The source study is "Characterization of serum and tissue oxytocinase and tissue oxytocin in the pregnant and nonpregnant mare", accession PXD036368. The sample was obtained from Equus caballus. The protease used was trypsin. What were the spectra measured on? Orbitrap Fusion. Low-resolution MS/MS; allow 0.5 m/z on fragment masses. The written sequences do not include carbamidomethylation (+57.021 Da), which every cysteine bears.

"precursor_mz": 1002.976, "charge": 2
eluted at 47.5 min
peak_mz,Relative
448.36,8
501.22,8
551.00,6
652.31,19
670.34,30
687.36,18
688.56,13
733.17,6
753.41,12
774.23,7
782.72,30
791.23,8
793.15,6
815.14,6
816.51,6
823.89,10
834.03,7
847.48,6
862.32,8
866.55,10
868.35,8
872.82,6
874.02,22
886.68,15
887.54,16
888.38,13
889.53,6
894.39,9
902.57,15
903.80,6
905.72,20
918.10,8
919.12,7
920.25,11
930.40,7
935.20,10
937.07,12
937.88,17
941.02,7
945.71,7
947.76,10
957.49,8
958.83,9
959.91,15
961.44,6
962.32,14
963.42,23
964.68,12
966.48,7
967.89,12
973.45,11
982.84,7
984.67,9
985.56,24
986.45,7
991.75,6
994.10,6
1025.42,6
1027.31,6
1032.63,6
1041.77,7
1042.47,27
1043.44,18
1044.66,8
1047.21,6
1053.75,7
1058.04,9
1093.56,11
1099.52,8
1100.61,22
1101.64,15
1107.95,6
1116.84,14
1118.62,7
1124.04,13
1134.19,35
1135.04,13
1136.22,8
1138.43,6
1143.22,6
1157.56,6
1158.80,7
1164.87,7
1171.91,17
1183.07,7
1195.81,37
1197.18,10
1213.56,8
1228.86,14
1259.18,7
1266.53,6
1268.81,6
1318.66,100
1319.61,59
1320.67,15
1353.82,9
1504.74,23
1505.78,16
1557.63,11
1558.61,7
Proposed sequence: SNWLGEPEEPLTGFSWR
Certainty: confident
Could also be: none
Chemical formula: C92H129N23O28; Monoisotopic mass: 2003.9377 Da; Bonds covered: 8 of 16; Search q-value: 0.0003; From protein: Atlastin GTPase 3 (ATL3, A0A9L0RQH1); Location: 143-159; Residues whose order the peaks leave open: S1-N2, W3-L4, G5-E6, P7-E9, G13-F14, S15-R17
Fragment assignments:
1318.66: y11
1319.61: y11 M+1
670.34: b6-NH3
1042.47: b9
963.42: y8
1504.74: y13
652.31: y5
1043.44: b9 M+1
687.36: b6
1505.78: y13 M+1
902.57: y15^2
753.41: y6
1557.63: b14
866.55: y7
501.22: b4
448.36: y3
1558.61: b14 M+1
1025.42: b9-NH3
994.10: p-H2O^2